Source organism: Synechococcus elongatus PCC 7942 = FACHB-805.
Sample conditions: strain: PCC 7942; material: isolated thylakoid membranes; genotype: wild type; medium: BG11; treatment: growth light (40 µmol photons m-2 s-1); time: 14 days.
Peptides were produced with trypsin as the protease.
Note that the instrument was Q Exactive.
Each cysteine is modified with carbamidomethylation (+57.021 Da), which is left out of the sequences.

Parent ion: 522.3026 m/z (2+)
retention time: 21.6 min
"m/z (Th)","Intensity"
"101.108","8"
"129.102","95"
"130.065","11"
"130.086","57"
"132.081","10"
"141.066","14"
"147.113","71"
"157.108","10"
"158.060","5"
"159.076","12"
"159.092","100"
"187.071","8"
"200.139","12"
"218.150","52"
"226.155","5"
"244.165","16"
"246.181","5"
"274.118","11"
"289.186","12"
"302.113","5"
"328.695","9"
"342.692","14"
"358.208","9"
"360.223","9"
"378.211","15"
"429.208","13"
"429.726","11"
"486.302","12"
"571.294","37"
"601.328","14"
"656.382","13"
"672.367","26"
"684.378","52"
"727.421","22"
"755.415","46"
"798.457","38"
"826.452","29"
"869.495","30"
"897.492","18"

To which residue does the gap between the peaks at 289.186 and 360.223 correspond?
Subtraction gives 71.037, which matches the residue mass of alanine (A) (71.037).

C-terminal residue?
The residue is lysine (K).

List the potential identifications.
RQAASGLAAAK
ID confidence: 99%

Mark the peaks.
101.11 immonium K
129.10 y1-H2O
130.09 y1-NH3
141.07 internal AS-H2O
147.11 y1
159.08 internal AS
200.14 y2-H2O
218.15 y2
289.19 y3
342.69 b7++
360.22 y4
378.21 b8++
571.29 b6
656.38 a7
684.38 b7
727.42 a8
755.42 b8
798.46 a9
826.45 b9
869.50 a10
897.49 b10

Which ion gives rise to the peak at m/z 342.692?
At m/z 342.692: b7++, corresponding to the first 7 residues (RQAASGL), charge 2+.

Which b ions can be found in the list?
b6, b7, b8, b9 and b10.

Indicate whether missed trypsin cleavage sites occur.
The sequence shows 1: after R1.